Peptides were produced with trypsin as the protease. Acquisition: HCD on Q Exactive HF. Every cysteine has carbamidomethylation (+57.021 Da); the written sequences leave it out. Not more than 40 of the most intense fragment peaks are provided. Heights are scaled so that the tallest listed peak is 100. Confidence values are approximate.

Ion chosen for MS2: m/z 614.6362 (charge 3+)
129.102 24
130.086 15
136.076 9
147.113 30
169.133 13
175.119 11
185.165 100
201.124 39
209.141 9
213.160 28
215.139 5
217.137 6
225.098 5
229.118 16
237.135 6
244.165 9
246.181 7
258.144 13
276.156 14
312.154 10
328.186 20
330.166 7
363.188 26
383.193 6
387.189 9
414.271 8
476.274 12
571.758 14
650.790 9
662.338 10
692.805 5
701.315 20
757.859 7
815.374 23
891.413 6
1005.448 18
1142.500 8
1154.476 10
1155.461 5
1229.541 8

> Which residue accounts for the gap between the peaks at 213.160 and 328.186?
Difference 115.026, in line with aspartate (D) (residue mass 115.027).

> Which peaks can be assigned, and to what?
y1+ +K: 147.113
y2+ +E: 276.156
y3+ +S: 363.188
y4+ +I: 476.274
y6+ +GE: 662.338
y8+ +ND: 891.413
y9+ +N: 1005.448
y10+ +H: 1142.500
y10++: 571.758
y11+ +S: 1229.541
y12++ +A: 650.790
y13++ +T: 701.315
y14++ +I: 757.859
y15++ +D: 815.374
b2+ +LV: 213.160
b3+ +D: 328.186
y1-H2O+: 129.102
y1-NH3+: 130.086
y2-H2O+: 258.144
y13-NH3++: 692.805
a2+: 185.165
int IS: 201.124
int IT: 215.139
int SH: 225.098
int DI: 229.118
int DIT-H2O: 312.154
int DIT: 330.166
int GEIS: 387.189

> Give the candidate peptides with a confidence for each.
{"LVDITASHNNDGEISEK": 0.99}

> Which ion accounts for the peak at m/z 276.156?
The annotation at m/z 276.156 is y2+, which stands for the last 2 residues (EK), charge 1+.

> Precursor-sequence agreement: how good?
Calculated m/z 614.6340 implies an error of +3.5 ppm.

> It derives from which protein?
Minor capsid protein (spig-9, Q20724, Caenorhabditis elegans), residues 44 to 60.

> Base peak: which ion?
m/z 185.165 is assigned as a2+, that is, the first 2 residues (LV), charge 1+, minus CO.